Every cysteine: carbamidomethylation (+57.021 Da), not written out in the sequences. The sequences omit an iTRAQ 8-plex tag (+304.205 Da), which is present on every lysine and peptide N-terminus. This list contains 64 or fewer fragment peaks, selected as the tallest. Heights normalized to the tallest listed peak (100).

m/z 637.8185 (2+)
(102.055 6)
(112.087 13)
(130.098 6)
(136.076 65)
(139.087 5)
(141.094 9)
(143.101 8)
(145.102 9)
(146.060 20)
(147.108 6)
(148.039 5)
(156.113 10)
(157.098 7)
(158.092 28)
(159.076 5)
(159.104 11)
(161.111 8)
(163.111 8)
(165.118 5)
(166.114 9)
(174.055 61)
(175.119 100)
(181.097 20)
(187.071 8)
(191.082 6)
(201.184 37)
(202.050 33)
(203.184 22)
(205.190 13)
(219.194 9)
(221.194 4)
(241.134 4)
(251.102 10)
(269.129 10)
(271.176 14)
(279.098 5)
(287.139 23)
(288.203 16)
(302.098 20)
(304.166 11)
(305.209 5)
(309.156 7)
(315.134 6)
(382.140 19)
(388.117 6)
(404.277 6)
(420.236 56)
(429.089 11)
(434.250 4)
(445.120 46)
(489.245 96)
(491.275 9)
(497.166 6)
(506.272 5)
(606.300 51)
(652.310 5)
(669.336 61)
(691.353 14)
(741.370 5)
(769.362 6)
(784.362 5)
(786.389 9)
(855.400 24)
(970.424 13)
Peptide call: DADYW[+31.9898]LR
Confidence in the match: probable
Modifications: dioxidation on W5
Theoretical neutral mass: 1273.6246 Da
Explained intensity: 54%
Cleavages seen: 6 of 6
Source protein: Phosphatidylinositol 4-kinase type 2-alpha (Pi4k2a, Q99M64)
Order taken from the database: none
Fragment annotation:
(102.055 6) <none>
(112.087 13) <imm R-NH3>
(130.098 6) <none>
(136.076 65) <imm Y>
(139.087 5) <none>
(141.094 9) <none>
(143.101 8) <none>
(145.102 9) <none>
(146.060 20) <none>
(147.108 6) <none>
(148.039 5) <none>
(156.113 10) <none>
(157.098 7) <none>
(158.092 28) <y1-NH3>
(159.076 5) <int AD-CO>
(159.104 11) <none>
(161.111 8) <none>
(163.111 8) <none>
(165.118 5) <none>
(166.114 9) <none>
(174.055 61) <none>
(175.119 100) <y1>
(181.097 20) <none>
(187.071 8) <int AD>
(191.082 6) <none>
(201.184 37) <none>
(202.050 33) <none>
(203.184 22) <none>
(205.190 13) <none>
(219.194 9) <none>
(221.194 4) <none>
(241.134 4) <none>
(251.102 10) <int DY-CO>
(269.129 10) <none>
(271.176 14) <y2-NH3>
(279.098 5) <int DY>
(287.139 23) <none>
(288.203 16) <y2>
(302.098 20) <none>
(304.166 11) <none>
(305.209 5) <whole tag>
(309.156 7) <none>
(315.134 6) <none>
(382.140 19) <int YW[+31.9898]>
(388.117 6) <none>
(404.277 6) <none>
(420.236 56) <b1>
(429.089 11) <none>
(434.250 4) <none>
(445.120 46) <none>
(489.245 96) <y3-NH3>
(491.275 9) <b2>
(497.166 6) <int DYW[+31.9898]>
(506.272 5) <y3>
(606.300 51) <b3>
(652.310 5) <y4-NH3>
(669.336 61) <y4>
(691.353 14) <none>
(741.370 5) <a4>
(769.362 6) <b4>
(784.362 5) <y5>
(786.389 9) <none>
(855.400 24) <y6>
(970.424 13) <none>

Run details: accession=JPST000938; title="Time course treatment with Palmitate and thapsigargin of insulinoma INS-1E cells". Taxonomy: Rattus rattus. Sample conditions: material: INS-1E insulinoma cells; strain: INS-1E. Digestion: trypsin. Spectra from LTQ Orbitrap Velos, fragmentation method HCD.